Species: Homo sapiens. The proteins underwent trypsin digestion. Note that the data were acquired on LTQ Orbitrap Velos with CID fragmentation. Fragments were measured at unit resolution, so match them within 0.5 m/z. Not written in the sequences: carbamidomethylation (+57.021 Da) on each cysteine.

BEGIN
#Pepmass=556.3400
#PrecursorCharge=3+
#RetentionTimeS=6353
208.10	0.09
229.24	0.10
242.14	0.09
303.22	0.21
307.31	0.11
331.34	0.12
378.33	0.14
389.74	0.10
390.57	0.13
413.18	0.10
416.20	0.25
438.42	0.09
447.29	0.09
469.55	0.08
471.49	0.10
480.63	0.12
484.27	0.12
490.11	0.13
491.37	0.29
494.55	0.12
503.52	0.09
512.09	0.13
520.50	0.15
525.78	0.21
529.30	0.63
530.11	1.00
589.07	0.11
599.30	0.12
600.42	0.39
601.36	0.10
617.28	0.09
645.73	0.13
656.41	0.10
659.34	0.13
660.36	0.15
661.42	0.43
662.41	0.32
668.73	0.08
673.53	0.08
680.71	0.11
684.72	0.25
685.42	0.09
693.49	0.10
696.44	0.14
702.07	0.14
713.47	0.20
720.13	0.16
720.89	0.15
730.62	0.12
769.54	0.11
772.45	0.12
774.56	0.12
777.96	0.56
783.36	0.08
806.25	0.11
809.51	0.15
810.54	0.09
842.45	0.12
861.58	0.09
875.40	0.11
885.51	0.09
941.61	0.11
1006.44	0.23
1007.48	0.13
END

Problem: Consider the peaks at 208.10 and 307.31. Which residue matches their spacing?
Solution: A gap of 99.21 fits valine (V), residue mass 99.07.

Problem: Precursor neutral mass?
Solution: 1665.998 Da, which is the difference m/z − 1.00728 multiplied by 3.

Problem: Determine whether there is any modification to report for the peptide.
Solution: Yes, specifically a SILAC label on K2 and a SILAC label on K16.

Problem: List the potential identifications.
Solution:
1) GK(+4.03)TIECISLIGLAVGK(+4.03) - high, 99%

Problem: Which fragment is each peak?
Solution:
661.42	y7+
491.37	y5+
1006.44	b9+
378.33	y4+
1007.48	b9+ isotope
774.56	y8+
730.62	b14++ or y14-H2O++
331.34	y7++
589.07	b11++
307.31	y3+
693.49	b6+
861.58	y9+
208.10	y2+
447.29	b8++

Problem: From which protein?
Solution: Importin-5 (IPO5, O00410), residues 555 to 570.

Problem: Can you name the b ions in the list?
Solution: b6, b8, b9 and b11.